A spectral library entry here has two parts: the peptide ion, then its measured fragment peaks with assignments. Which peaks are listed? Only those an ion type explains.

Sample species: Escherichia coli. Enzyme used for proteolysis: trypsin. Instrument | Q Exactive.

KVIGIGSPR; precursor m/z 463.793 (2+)
70.066	4	immonium P
72.081	10	immonium V
84.081	100	immonium K-NH3
86.097	17	immonium L/I
101.108	16	a1
171.113	2	IG internal
200.176	5	a2
210.160	4	b2-H2O
211.144	5	b2-NH3
228.170	9	b2
255.144	8	y2-NH3
313.258	3	a3
323.245	4	b3-H2O
341.255	3	b3
416.224	11	y4
529.310	4	y5
586.330	29	y6
699.413	48	y7
798.484	13	y8
Probability correct: 0.99

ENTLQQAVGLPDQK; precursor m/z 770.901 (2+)
129.102	7	y1-H2O
130.086	4	y1-NH3
147.113	6	y1
213.087	5	PD internal
226.081	10	b2-H2O
244.092	16	b2
257.124	8	QQ internal
257.161	9	y2-H2O
258.144	18	y2-NH3
275.171	23	y2
327.129	29	b3-H2O
341.145	15	PDQ internal
345.140	21	b3
390.199	5	y3
440.215	13	b4-H2O
469.236	6	y4-H2O
470.228	6	y4-NH3
487.251	100	y4
568.270	5	b5-H2O
600.336	7	y5
657.356	31	y6
756.424	17	y7
767.363	6	b7-H2O
827.463	16	y8
938.496	10	y9-NH3
955.522	11	y9
1066.548	11	y10-NH3
1083.578	8	y10
1196.652	4	y11
Probability correct: 0.99